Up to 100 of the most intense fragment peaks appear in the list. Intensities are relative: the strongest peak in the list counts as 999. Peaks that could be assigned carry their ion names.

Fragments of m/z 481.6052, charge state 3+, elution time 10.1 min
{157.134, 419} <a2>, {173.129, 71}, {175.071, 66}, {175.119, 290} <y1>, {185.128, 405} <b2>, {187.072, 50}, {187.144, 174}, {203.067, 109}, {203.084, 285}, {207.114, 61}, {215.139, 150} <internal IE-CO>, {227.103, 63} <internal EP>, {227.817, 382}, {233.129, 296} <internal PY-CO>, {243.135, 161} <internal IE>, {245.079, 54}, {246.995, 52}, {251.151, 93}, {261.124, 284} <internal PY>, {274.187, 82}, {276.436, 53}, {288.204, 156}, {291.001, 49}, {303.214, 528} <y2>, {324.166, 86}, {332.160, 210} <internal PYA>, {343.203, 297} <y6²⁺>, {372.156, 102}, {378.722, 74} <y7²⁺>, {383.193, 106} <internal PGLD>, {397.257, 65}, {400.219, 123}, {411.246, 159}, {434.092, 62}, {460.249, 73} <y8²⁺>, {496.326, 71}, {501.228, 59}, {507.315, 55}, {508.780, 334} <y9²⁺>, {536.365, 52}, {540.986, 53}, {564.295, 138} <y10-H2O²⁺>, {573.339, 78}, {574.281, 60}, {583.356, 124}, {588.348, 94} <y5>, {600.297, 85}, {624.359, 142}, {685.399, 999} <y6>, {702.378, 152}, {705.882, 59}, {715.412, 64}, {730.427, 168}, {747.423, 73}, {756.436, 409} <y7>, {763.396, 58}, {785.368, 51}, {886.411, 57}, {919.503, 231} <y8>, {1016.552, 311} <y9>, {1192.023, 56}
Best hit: LAIEPYAPGLDKR (very high)
Modified residues: none
Molecular formula: C66H107N17O19
Calculated mass: 1441.7929 Da
Explained intensity: 60%
Backbone bonds with an ion: 8 of 12
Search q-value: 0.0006

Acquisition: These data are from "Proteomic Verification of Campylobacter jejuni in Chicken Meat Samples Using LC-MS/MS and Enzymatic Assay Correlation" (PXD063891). The sample: material: bacterial colonies isolated from retail chicken meat; medium: selective agar, microaerobic, 37 °C; extract: whole-cell lysate, in-gel trypsin digest. The digesting enzyme was trypsin. The mass spectrometer was Orbitrap Exploris 240.